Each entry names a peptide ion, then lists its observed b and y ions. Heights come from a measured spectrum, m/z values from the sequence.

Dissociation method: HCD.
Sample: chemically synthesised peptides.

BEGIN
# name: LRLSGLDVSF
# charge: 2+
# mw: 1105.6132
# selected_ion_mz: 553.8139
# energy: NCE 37
#mz|Int.|label
166.086|34|y(1)
253.118|21|y(2)
270.192|2|b(2)
378.224|1|b(7)++
527.330|4|b(5)
640.414|6|b(6)
755.441|100|b(7)
854.509|10|b(8)
941.541|6|b(9)
END

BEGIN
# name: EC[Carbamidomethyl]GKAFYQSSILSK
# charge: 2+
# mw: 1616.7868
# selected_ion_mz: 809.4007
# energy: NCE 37
#mz|Int.|label
147.113|42|y(1)
234.145|100|y(2)
290.081|24|b(2)
347.102|5|b(3)
347.229|59|y(3)
460.313|12|y(4)
475.197|7|b(4)
492.716|4|b(8)++
546.234|21|b(5)
547.345|14|y(5)
634.377|25|y(6)
664.864|3|y(12)++
693.302|13|b(6)
856.366|9|b(7)
925.499|22|y(8)
984.424|4|b(8)
1072.567|17|y(9)
1143.604|25|y(10)
1158.488|9|b(10)
1328.721|6|y(12)
END

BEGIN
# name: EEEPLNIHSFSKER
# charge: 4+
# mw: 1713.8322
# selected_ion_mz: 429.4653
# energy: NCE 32
#mz|Int.|label
175.119|20|y(1)
259.092|7|b(2)
260.148|4|y(4)++
297.487|2|y(7)+++
304.162|12|y(2)
333.682|4|y(5)++
335.182|4|y(8)+++
373.196|8|y(9)+++
377.198|20|y(6)++
388.135|1|b(3)
410.891|8|y(10)+++
432.257|11|y(3)
443.242|66|y(11)+++
445.728|100|y(7)++
502.270|31|y(8)++
519.289|38|y(4)
529.271|1|y(13)+++
559.291|77|y(9)++
615.833|66|y(10)++
664.359|8|y(11)++
666.357|31|y(5)
753.389|76|y(6)
890.448|28|y(7)
1003.532|3|y(8)
END

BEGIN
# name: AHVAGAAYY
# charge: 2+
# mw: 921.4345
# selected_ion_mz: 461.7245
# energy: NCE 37
#mz|Int.|label
182.081|97|y(1)
209.103|100|b(2)
308.172|70|b(3)
345.145|11|y(2)
379.209|15|b(4)
436.230|18|b(5)
507.267|48|b(6)
578.305|24|b(7)
END

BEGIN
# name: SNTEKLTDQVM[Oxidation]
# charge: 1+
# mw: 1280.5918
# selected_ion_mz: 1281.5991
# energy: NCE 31
#mz|Int.|label
202.082|12|b(2)
265.122|10|y(2)
303.130|17|b(3)
432.173|31|b(4)
560.267|16|b(5)
673.352|100|b(6)
774.399|35|b(7)
889.426|50|b(8)
1017.485|29|b(9)
1116.553|35|b(10)
END

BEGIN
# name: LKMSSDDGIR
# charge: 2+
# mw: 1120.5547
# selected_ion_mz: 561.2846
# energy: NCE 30
#mz|Int.|label
175.119|4|y(1)
242.186|20|b(2)
288.143|5|y(5)++
345.224|13|y(3)
373.227|9|b(3)
375.175|2|y(7)++
460.251|6|y(4)
504.743|31|y(9)++
575.278|2|y(5)
662.318|8|b(6)
749.342|35|y(7)
880.383|100|y(8)
1008.478|2|y(9)
END

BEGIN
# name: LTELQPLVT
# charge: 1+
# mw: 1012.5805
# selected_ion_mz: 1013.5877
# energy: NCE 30
#mz|Int.|label
215.139|24|b(2)
219.134|14|y(2)
344.182|63|b(3)
429.271|100|y(4)
457.266|37|b(4)
557.329|13|y(5)
585.324|25|b(5)
682.377|7|b(6)
795.461|10|b(7)
894.529|7|b(8)
END

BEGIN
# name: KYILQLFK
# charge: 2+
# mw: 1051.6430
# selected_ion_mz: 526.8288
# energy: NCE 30
#mz|Int.|label
147.113|36|y(1)
292.166|17|b(2)
294.181|34|y(2)
323.700|3|b(5)++
405.250|12|b(3)
407.265|25|y(3)
535.324|19|y(4)
646.392|12|b(5)
648.408|49|y(5)
759.476|17|b(6)
761.492|93|y(6)
906.545|8|b(7)
924.555|100|y(7)
END

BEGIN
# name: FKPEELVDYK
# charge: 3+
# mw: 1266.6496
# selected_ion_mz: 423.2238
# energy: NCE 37
#mz|Int.|label
147.113|53|y(1)
276.171|7|b(2)
310.176|100|y(2)
316.158|1|b(5)++
425.203|29|y(3)
502.266|1|b(4)
524.271|17|y(4)
631.309|3|b(5)
637.356|4|y(5)
END

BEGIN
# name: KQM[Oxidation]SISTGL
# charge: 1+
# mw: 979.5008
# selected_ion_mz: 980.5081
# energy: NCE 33
#mz|Int.|label
257.161|14|b(2)
290.171|7|y(3)
377.203|14|y(4)
404.196|42|b(3)
491.228|32|b(4)
604.312|100|b(5)
691.344|34|b(6)
724.355|15|y(7)
792.392|46|b(7)
849.413|16|b(8)
852.413|7|y(8)
END

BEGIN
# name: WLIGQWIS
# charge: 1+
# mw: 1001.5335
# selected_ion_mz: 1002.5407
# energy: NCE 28
#mz|Int.|label
300.171|100|b(2)
405.213|25|y(3)
413.255|22|b(3)
533.272|18|y(4)
598.335|76|b(5)
784.414|97|b(6)
897.498|31|b(7)
END